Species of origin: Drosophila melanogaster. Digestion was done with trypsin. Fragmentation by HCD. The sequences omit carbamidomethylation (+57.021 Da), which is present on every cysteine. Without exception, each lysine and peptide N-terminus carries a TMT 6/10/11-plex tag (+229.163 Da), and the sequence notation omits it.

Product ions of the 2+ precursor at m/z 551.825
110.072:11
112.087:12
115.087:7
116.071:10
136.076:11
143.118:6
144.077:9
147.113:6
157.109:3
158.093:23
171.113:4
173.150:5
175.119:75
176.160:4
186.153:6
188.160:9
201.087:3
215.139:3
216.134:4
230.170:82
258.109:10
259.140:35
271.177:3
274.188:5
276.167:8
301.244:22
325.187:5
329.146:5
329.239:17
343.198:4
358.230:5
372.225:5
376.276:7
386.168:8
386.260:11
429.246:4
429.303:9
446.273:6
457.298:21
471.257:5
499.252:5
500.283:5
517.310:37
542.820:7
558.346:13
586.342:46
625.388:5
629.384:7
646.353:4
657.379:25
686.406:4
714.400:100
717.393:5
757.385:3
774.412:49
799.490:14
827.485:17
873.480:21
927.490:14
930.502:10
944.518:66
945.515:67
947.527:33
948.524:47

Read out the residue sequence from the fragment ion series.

Precursor: m/z 551.825; charge: 2+; neutral mass: 1101.635 Da.

y ladder, starting at 19.018 for water plus a proton, read from the C-terminus:
y1 175.119: +156.101 = R
y2 276.167: +101.048 = T
y4 446.273: +170.106 = a gap, perhaps A + V, or G + L/I
y5 517.310: +71.037 = A
y6 646.353: +129.043 = E
y7 717.393: +71.040 = A
y8 774.412: +57.019 = G
The gap from the last y ion to the whole peptide (MH+) is 328.23, which corresponds to V with the terminal +229.16

We read the b series from the N-terminus, starting from a proton (1.007):
b1 329.239: +328.232 = V with the terminal +229.16
b2 386.260: +57.021 = G
b3 457.298: +71.038 = A
b4 586.342: +129.044 = E
b5 657.379: +71.037 = A
b6 714.400: +57.021 = G
b7 827.485: +113.085 = L/I
Remaining mass between the last b ion and MH+ - H2O: 257.15 = a gap, perhaps R + T

The spectrum matches VGAEAGITR, whose calculated mass is 1101.635 Da. The ladders do not distinguish L from I.

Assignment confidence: 99%
Interpreted peaks:
immonium R-NH3	112.087
int GI-CO	143.118
y1-H2O	157.109
y1-NH3	158.093
int GI	171.113
y1	175.119
int AE	201.087
int IT	215.139
tag ion	230.170
int GAE	258.109
y2-NH3	259.140
y2	276.167
a1	301.244
int GAEA	329.146
b1	329.239
int AGIT	343.198
y3-NH3	372.225
b2	386.260
y4-NH3	429.246
a3	429.303
y4	446.273
b3	457.298
y5-NH3	500.283
y5	517.310
p-H2O^2	542.820
a4	558.346
b4	586.342
a5	629.384
y6	646.353
b5	657.379
a6	686.406
b6	714.400
y7	717.393
y8-NH3	757.385
y8	774.412
a7	799.490
b7	827.485